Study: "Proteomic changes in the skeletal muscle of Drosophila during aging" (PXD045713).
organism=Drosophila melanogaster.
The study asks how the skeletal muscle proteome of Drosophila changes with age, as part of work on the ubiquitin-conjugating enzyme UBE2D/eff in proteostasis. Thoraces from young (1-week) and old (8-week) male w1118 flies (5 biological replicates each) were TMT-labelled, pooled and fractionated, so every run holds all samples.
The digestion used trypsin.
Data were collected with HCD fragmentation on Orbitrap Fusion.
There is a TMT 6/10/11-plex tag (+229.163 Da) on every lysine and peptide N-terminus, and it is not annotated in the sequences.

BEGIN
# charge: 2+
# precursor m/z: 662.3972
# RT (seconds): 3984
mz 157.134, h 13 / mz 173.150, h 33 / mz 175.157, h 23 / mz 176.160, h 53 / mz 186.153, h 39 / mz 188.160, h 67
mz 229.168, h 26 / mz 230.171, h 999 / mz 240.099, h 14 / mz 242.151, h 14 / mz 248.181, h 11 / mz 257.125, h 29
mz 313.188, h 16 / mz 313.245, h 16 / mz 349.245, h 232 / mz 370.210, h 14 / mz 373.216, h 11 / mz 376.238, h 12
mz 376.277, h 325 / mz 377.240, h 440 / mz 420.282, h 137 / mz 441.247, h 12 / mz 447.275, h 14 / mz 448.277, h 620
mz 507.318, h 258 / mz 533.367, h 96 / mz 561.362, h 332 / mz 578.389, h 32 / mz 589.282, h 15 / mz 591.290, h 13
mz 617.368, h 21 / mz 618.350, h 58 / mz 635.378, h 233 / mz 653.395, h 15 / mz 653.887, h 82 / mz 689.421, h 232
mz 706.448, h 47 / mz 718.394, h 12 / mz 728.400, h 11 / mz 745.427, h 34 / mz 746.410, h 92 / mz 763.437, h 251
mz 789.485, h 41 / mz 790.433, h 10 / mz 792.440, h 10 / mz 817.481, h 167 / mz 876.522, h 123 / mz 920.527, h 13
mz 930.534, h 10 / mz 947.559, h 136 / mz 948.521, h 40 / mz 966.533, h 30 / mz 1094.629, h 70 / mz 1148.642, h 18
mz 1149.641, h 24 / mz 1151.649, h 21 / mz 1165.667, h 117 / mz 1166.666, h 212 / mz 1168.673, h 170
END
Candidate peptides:
#1 FAIQQMK, 0.99
PTMs: only the fixed ones | Chemical formula: C55[13C]8H104N12[15N]2O14S | Share of listed intensity explained: 82% | Backbone bonds with an ion: 6 of 6 | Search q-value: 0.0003 | Organism: Drosophila melanogaster
Matched peaks: 230.171 [intact tag], 448.277 [b2], 377.240 [b1], 561.362 [b3], 376.277 [y1], 507.318 [y2], 763.437 [y4], 635.378 [y3], 689.421 [b4], 349.245 [a1], 817.481 [b5], 420.282 [a2], 947.559 [y6], 876.522 [y5], 533.367 [a3], 746.410 [y4-NH3], 653.887 [prec-NH3^2], 618.350 [y3-NH3], 789.485 [a5], 948.521 [b6], 745.427 [y4-H2O], 257.125 [int. QQ], 617.368 [y3-H2O], 313.188 [int. AIQ], 653.395 [prec-H2O^2], 242.151 [int. IQ], 370.210 [int. IQQ], 920.527 [a6], 441.247 [int. AIQQ], 930.534 [y6-NH3]